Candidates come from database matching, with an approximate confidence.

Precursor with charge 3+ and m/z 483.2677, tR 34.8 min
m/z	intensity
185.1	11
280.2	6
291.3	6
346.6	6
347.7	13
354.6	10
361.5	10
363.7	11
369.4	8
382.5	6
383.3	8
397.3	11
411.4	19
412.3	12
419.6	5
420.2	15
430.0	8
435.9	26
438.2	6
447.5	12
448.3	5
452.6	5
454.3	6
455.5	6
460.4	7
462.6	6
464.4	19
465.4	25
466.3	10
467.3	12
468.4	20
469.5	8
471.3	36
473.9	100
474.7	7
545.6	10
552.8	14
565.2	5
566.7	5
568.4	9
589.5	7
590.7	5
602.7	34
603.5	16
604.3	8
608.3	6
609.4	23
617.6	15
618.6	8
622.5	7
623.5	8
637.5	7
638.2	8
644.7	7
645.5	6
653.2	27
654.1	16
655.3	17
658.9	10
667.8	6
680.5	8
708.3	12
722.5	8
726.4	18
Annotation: 454.3 y4 | 568.4 y5 +N | 655.3 y6 +S | 726.4 y7 +A | 363.7 y7^2+ | 420.2 y8^2+ +I | 658.9 y12^2+ | 609.4 b5 | 722.5 b6 +I | 397.3 b3 or b7^2+
Assignment: MK[+8.0142]EIVIASNNQGK[+8.0142] (confidence 0.99)
PTMs: a heavy SILAC label on K2 and a heavy SILAC label on K13 | Elemental formula: C48[13C]12H106N14[15N]4O20S | Calculated mass: 1446.7835 Da | Error: -1.6 ppm | Bonds covered: 6 of 12 | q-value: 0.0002 | Source protein: dITP/XTP pyrophosphatase (SAV1152, P64309) | Residues: 1-13 | Taxon: Staphylococcus aureus

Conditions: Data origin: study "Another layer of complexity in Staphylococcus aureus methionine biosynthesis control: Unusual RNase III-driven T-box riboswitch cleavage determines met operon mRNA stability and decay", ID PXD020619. Material from Staphylococcus aureus subsp. aureus str. Newman was analysed. Proteolysis: trypsin. Fragmentation mode: CID. MS2 resolution: low (0.5 m/z tolerance).